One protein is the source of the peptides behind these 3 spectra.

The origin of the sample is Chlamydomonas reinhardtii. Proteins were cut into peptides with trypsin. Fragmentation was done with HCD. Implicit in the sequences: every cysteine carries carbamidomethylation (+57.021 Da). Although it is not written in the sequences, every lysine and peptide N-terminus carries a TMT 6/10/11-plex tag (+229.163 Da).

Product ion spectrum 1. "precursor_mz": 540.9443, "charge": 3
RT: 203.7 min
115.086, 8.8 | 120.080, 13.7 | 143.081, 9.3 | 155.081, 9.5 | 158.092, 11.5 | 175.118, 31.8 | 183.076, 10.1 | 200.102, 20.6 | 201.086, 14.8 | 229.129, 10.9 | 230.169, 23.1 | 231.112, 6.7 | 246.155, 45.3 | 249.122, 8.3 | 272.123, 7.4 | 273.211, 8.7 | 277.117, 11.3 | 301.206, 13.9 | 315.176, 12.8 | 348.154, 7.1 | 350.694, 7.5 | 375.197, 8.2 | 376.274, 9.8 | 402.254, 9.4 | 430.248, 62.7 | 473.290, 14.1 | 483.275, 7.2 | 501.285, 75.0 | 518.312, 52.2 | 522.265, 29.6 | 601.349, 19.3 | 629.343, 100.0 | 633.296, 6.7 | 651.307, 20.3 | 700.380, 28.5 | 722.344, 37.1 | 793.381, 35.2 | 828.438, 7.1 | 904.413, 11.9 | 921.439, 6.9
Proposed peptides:
1) AEAQAQAAEFEAR 99%
Peaks accounted for:
115.086, 8.8 (int AA-CO) | 120.080, 13.7 (imm. F) | 143.081, 9.3 (int AA) | 155.081, 9.5 (?) | 158.092, 11.5 (y(1)-NH3) | 175.118, 31.8 (y(1)) | 183.076, 10.1 (int EA-H2O) | 200.102, 20.6 (int AQ) | 201.086, 14.8 (int EA) | 229.129, 10.9 (y(2)-NH3) | 230.169, 23.1 (tag ion) | 231.112, 6.7 (?) | 246.155, 45.3 (y(2)) | 249.122, 8.3 (int EF-CO) | 272.123, 7.4 (int AAE) | 273.211, 8.7 (a(1)) | 277.117, 11.3 (int EF) | 301.206, 13.9 (b(1)) | 315.176, 12.8 (?) | 348.154, 7.1 (int AEF) | 350.694, 7.5 (?) | 375.197, 8.2 (y(3)) | 376.274, 9.8 (?) | 402.254, 9.4 (a(2)) | 430.248, 62.7 (b(2)) | 473.290, 14.1 (a(3)) | 483.275, 7.2 (b(3)-H2O) | 501.285, 75.0 (b(3)) | 518.312, 52.2 (?) | 522.265, 29.6 (y(4)) | 601.349, 19.3 (a(4)) | 629.343, 100.0 (b(4)) | 633.296, 6.7 (y(5)-H2O) | 651.307, 20.3 (y(5)) | 700.380, 28.5 (b(5)) | 722.344, 37.1 (y(6)) | 793.381, 35.2 (y(7)) | 828.438, 7.1 (b(6)) | 904.413, 11.9 (y(8)-NH3) | 921.439, 6.9 (y(8))

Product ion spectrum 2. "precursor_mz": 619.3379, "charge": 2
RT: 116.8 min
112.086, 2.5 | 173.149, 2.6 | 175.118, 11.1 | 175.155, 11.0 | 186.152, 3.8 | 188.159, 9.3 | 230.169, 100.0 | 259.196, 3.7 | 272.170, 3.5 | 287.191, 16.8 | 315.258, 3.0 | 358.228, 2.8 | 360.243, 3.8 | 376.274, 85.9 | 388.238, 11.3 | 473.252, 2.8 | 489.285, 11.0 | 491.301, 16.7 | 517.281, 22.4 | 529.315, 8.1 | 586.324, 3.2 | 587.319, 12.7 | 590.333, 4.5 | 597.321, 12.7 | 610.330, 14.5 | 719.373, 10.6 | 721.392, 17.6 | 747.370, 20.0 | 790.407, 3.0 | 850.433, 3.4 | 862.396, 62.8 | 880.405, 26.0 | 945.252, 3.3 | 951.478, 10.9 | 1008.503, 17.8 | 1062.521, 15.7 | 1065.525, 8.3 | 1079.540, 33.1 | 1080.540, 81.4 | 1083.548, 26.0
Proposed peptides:
1) GTETEDK 98%
Peaks accounted for:
112.086, 2.5 (?) | 173.149, 2.6 (?) | 175.118, 11.1 (?) | 175.155, 11.0 (?) | 186.152, 3.8 (?) | 188.159, 9.3 (?) | 230.169, 100.0 (tag ion) | 259.196, 3.7 (a(1)) | 272.170, 3.5 (?) | 287.191, 16.8 (b(1)) | 315.258, 3.0 (?) | 358.228, 2.8 (?) | 360.243, 3.8 (a(2)) | 376.274, 85.9 (y(1)) | 388.238, 11.3 (b(2)) | 473.252, 2.8 (?) | 489.285, 11.0 (a(3)) | 491.301, 16.7 (y(2)) | 517.281, 22.4 (b(3)) | 529.315, 8.1 (?) | 586.324, 3.2 (?) | 587.319, 12.7 (?) | 590.333, 4.5 (?) | 597.321, 12.7 (?) | 610.330, 14.5 (parent-H2O++) | 719.373, 10.6 (a(5)) | 721.392, 17.6 (y(4)) | 747.370, 20.0 (b(5)) | 790.407, 3.0 (?) | 850.433, 3.4 (y(5)) | 862.396, 62.8 (b(6)) | 880.405, 26.0 (?) | 945.252, 3.3 (?) | 951.478, 10.9 (y(6)) | 1008.503, 17.8 (?) | 1062.521, 15.7 (?) | 1065.525, 8.3 (?) | 1079.540, 33.1 (?) | 1080.540, 81.4 (?) | 1083.548, 26.0 (?)

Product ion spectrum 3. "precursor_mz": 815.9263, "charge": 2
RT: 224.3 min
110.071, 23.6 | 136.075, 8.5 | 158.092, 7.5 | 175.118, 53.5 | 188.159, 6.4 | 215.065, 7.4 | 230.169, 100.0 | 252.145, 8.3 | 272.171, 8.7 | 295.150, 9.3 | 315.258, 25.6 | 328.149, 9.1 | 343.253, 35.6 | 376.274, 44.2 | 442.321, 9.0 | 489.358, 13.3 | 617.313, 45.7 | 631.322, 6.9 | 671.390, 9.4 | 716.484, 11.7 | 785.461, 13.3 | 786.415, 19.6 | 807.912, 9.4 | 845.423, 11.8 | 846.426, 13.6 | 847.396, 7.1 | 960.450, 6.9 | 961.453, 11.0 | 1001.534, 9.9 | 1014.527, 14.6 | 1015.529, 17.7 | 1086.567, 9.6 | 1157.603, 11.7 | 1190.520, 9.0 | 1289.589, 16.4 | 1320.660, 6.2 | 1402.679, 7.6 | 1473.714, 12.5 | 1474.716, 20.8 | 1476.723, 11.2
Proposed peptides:
1) IVNDDLDAAYHR 99%
Peaks accounted for:
110.071, 23.6 (imm. H) | 136.075, 8.5 (imm. Y) | 158.092, 7.5 (y(1)-NH3) | 175.118, 53.5 (y(1)) | 188.159, 6.4 (?) | 215.065, 7.4 (?) | 230.169, 100.0 (tag ion) | 252.145, 8.3 (?) | 272.171, 8.7 (?) | 295.150, 9.3 (y(2)-NH3) | 315.258, 25.6 (a(1)) | 328.149, 9.1 (?) | 343.253, 35.6 (b(1)) | 376.274, 44.2 (?) | 442.321, 9.0 (b(2)) | 489.358, 13.3 (?) | 617.313, 45.7 (y(5)) | 631.322, 6.9 (?) | 671.390, 9.4 (b(4)) | 716.484, 11.7 (?) | 785.461, 13.3 (?) | 786.415, 19.6 (b(5)) | 807.912, 9.4 (?) | 845.423, 11.8 (y(7)) | 846.426, 13.6 (?) | 847.396, 7.1 (?) | 960.450, 6.9 (y(8)) | 961.453, 11.0 (?) | 1001.534, 9.9 (?) | 1014.527, 14.6 (b(7)) | 1015.529, 17.7 (b(7) isotope) | 1086.567, 9.6 (?) | 1157.603, 11.7 (?) | 1190.520, 9.0 (?) | 1289.589, 16.4 (?) | 1320.660, 6.2 (?) | 1402.679, 7.6 (?) | 1473.714, 12.5 (?) | 1474.716, 20.8 (?) | 1476.723, 11.2 (?)

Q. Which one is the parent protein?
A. Guanylate kinase 1 (CHLRE_08g377350v5, A0A2K3DHS7).

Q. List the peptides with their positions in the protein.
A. AEAQAQAAEFEAR (737-749), GTETEDK (894-900), IVNDDLDAAYHR (925-936).

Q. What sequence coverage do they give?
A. They account for 32 of the protein's 1090 residues (3%).